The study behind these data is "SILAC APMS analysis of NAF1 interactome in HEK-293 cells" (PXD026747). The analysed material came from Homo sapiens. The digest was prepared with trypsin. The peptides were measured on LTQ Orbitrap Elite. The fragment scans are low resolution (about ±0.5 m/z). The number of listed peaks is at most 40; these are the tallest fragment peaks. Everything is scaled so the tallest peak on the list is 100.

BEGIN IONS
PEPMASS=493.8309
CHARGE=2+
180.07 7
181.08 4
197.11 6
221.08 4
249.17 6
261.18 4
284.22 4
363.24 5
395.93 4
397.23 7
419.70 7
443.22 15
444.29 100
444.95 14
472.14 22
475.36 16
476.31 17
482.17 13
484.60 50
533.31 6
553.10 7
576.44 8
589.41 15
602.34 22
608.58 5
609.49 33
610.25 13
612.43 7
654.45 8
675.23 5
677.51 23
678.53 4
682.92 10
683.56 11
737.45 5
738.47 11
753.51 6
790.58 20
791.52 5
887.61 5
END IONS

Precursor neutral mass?
Take the m/z, subtract 1.00728, multiply what remains by 2, and you get 985.647 Da.

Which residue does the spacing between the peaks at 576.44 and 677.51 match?
It works out to 101.07, which fits threonine (T) (residue mass 101.05).

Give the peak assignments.
y6 (576.44); y7 +T (677.51); y8 +I (790.58); y8^2 (395.93); y9 +P (887.61); y9^2 (444.29); b2 +VP (197.11); b5 +ITA (482.17); a8 (737.45); p-H2O^2 (484.60); y7+i (678.53); y8+i (791.52)

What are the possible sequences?
- VPITAVIAAK[Label:2H(4)] - almost certain, 99%